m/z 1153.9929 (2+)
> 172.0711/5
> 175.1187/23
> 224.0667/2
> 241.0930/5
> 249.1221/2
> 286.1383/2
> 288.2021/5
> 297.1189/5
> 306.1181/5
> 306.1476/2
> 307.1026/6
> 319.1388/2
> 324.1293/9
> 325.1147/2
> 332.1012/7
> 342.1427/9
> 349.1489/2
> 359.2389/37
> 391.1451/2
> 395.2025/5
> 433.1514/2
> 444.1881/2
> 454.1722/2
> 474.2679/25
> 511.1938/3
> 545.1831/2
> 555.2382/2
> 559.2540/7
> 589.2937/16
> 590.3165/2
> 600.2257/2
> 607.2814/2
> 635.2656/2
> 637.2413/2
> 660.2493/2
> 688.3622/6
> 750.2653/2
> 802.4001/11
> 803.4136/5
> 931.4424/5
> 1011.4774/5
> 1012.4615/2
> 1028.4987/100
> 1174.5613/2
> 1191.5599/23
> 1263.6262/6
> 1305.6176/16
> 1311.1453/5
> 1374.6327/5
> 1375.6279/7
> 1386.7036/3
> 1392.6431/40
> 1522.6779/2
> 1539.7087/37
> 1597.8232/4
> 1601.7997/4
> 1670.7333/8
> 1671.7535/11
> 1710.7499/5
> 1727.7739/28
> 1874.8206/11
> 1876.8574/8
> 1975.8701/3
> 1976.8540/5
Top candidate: GNC[Carbamidomethyl]TFGMFSNYPENVDDALR
Reliability: very strong
Also possible: none in contention
Modified residues: carbamidomethylation on C3; Chemical formula: C98H143N27O34S2; Precursor error: -0.9 ppm; Share of listed intensity explained: 76%; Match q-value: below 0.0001; Protein's organism: Ruegeria pomeroyi; Residues the ladder does not order: G1-N2
Peaks accounted for: {"175.1187": "y1+", "288.2021": "y2+", "359.2389": "y3+", "474.2679": "y4+", "589.2937": "y5+", "688.3622": "y6+", "802.4001": "y7+", "931.4424": "y8+", "1028.4987": "y9+", "1191.5599": "y10+", "1305.6176": "y11+", "1392.6431": "y12+", "1539.7087": "y13+", "1670.7333": "y14+", "1727.7739": "y15+", "1874.8206": "y16+", "1975.8701": "y17+", "172.0711": "b2+", "332.1012": "b3+", "433.1514": "b4+", "637.2413": "b6+", "1011.4774": "y9-NH3+", "1374.6327": "y12-H2O+", "1375.6279": "y12-NH3+", "1522.6779": "y13-NH3+", "1710.7499": "y15-NH3+", "750.2653": "b7-H2O+", "249.1221": "int(TF)", "349.1489": "int(FSN)", "555.2382": "int(PENVD)"}

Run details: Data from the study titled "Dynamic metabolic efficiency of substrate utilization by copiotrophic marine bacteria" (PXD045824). The study covers Alteromonas macleodii and Ruegeria pomeroyi DSS-3. Sample details: strain: DSS-3; material: cells; medium: acetate. The proteins underwent trypsin digestion. Source instrument: Orbitrap Fusion.